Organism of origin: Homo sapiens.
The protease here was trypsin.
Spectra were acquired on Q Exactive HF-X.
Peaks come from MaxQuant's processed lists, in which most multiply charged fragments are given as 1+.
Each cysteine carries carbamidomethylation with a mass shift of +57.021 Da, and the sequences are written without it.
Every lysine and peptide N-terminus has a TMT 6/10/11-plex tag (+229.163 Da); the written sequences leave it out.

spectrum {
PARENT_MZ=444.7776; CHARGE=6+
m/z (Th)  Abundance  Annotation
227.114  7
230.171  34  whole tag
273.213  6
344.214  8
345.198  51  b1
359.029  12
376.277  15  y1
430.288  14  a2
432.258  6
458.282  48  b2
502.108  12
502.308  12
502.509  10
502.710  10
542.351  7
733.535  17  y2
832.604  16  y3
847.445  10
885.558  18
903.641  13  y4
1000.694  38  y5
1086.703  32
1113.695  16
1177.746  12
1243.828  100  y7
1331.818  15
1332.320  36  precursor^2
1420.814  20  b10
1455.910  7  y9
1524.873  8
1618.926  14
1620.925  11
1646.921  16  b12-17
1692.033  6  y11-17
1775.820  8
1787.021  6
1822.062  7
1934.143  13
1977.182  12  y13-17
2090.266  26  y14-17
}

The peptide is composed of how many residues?
It contains 17 residues.

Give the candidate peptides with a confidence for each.
DLVIERPRPDSRPAVKK, 99%

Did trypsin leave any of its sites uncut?
1, on the C-terminal side of K16.

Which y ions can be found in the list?
y1, y2, y3, y4, y5, y7 and y9.

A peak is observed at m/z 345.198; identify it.
The signal at m/z 345.198 is annotated b1: the first residue (D), charge 1+.

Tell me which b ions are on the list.
b1, b2 and b10.